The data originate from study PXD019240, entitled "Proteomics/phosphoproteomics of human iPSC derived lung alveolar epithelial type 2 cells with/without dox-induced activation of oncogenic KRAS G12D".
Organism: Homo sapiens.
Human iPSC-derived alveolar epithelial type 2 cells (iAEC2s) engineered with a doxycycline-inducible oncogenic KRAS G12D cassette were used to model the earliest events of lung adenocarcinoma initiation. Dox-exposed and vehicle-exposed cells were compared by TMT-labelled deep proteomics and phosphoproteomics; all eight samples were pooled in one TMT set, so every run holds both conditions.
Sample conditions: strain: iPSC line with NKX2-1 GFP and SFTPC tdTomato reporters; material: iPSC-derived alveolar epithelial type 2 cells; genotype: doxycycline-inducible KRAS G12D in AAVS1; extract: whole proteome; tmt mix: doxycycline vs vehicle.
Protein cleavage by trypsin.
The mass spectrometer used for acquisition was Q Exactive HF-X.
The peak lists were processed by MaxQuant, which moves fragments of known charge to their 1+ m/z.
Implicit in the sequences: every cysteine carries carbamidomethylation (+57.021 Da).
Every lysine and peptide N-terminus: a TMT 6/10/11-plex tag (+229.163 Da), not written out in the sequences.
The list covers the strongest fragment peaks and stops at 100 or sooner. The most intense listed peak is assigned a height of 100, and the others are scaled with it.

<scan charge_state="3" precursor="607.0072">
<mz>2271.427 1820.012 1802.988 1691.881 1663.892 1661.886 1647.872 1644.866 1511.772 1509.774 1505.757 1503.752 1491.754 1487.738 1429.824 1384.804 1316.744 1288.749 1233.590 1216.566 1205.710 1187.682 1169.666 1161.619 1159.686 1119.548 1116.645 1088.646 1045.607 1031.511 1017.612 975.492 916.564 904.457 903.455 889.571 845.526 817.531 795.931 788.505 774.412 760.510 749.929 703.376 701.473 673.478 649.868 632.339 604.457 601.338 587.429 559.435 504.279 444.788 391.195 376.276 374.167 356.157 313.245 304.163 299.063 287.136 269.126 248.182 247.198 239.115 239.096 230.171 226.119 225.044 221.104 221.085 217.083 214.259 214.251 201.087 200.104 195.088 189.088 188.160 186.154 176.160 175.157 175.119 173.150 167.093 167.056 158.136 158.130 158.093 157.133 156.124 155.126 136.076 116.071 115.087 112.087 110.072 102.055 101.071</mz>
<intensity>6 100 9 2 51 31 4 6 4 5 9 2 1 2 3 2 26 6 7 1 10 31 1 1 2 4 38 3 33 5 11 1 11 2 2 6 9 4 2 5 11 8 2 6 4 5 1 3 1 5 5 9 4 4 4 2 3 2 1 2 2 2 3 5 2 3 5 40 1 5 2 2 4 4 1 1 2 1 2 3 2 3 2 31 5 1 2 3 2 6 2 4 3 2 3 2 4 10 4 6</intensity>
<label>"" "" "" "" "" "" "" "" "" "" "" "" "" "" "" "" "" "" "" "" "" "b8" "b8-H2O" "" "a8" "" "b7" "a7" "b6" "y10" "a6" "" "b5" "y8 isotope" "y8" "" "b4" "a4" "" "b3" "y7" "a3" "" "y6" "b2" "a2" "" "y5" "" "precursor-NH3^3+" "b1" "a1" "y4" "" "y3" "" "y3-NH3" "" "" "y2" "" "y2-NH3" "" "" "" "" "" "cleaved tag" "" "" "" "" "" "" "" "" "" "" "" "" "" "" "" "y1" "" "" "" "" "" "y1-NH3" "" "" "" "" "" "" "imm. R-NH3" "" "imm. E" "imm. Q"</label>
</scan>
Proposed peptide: KNSGAEAAQLSER
Est. probability: 0.99
Modified residues: only the fixed ones
Calculated mass: 1818.0001 Da
Precursor mass error: -0.2 ppm
Intensity explained: 44%
Backbone bonds with an ion: 12 of 12
Observed mass: 1818.000 Da